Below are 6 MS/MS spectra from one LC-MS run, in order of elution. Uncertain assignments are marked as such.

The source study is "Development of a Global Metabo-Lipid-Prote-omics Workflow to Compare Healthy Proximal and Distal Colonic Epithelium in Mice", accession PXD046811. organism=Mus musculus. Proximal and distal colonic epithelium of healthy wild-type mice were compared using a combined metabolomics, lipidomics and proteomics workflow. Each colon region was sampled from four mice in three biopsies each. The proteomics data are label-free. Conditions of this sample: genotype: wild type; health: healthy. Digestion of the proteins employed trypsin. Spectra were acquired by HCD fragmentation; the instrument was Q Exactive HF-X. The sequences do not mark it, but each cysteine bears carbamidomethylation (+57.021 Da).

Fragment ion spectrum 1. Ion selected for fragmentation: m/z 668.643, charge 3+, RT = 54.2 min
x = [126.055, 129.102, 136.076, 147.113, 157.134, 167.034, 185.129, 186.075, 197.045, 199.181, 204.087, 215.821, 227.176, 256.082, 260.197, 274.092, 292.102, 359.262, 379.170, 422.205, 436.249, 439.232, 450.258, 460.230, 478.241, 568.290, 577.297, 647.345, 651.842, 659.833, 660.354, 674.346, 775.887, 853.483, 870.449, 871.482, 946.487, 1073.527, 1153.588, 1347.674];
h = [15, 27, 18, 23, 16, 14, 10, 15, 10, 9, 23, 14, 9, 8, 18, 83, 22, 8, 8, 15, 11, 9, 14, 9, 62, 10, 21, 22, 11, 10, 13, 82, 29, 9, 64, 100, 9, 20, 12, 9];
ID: unknown
Neutral mass: 2002.907 Da

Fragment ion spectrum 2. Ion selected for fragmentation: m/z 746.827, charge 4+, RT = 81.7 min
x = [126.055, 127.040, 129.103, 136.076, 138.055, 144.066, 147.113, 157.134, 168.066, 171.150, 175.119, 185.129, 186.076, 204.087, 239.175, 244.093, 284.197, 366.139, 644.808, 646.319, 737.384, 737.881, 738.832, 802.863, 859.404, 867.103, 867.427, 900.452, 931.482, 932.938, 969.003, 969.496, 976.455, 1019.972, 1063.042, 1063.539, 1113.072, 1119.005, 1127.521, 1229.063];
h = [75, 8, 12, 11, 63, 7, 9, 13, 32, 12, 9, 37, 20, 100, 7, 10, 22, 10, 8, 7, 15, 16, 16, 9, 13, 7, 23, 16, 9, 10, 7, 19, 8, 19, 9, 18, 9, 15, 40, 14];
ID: TN[Glycan:HexNAc2Hex2]SSFIQGFVDHVKEDCDR
Reliability: fairly confident
Neutral mass: 2983.279 Da
Assignments: 175.12 (y1), 738.83 (y12^2), 802.86 (y13^2), 859.40 (y14^2), 932.94 (y15^2), 976.46 (y16^2), 1019.97 (y17^2), 138.06 (HexNAc fragment oxonium), 144.07 (HexNAc fragment oxonium), 168.07 (HexNAc-2H2O oxonium), 186.08 (HexNAc-H2O oxonium), 204.09 (HexNAc oxonium), 366.14 (HexHexNAc oxonium), 1127.52 (Y0^2), 1229.06 (Y1^2)

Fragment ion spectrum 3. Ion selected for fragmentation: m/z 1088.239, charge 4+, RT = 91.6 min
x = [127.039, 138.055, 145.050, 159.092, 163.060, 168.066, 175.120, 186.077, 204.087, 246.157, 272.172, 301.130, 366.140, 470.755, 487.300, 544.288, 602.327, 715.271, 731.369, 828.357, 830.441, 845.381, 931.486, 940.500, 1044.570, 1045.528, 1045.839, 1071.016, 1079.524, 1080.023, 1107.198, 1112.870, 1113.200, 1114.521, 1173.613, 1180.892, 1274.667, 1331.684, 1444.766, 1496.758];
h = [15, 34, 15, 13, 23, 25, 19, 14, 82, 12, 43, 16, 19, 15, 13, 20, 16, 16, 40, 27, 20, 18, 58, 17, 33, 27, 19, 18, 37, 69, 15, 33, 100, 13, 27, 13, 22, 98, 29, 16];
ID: unidentified
Neutral mass: 4348.927 Da

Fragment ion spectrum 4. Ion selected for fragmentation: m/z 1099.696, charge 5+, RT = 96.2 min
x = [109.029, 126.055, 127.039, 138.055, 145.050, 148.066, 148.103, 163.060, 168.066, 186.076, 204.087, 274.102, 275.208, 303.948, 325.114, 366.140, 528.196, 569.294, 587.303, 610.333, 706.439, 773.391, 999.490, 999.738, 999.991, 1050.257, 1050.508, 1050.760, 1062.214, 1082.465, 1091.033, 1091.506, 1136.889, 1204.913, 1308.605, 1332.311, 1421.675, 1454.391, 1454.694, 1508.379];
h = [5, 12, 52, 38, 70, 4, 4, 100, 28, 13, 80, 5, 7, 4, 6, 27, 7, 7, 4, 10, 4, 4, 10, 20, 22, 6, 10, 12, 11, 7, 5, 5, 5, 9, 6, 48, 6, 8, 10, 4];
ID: no reliable match
Neutral mass: 5493.444 Da

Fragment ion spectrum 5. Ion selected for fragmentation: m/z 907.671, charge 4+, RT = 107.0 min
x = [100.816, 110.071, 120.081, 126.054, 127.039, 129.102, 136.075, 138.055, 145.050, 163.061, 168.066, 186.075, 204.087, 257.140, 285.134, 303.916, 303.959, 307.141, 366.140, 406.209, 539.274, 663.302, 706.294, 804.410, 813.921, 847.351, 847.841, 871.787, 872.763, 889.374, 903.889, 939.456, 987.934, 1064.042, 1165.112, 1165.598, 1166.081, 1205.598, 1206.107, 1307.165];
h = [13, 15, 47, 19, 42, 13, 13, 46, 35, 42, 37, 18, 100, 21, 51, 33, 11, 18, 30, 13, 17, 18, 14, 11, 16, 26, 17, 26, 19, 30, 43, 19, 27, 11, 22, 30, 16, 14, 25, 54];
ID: none found
Neutral mass: 3626.655 Da

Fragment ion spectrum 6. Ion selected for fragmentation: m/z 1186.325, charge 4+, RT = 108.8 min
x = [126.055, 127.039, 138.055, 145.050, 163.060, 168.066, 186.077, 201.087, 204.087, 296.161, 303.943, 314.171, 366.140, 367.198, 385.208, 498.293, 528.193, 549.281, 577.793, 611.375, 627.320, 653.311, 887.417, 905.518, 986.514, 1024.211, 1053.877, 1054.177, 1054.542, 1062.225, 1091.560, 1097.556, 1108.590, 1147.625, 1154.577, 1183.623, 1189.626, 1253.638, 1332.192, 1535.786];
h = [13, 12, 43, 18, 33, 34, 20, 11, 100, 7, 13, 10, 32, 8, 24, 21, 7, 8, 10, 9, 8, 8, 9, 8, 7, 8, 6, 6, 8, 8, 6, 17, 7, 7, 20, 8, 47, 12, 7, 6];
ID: unassigned
Neutral mass: 4741.271 Da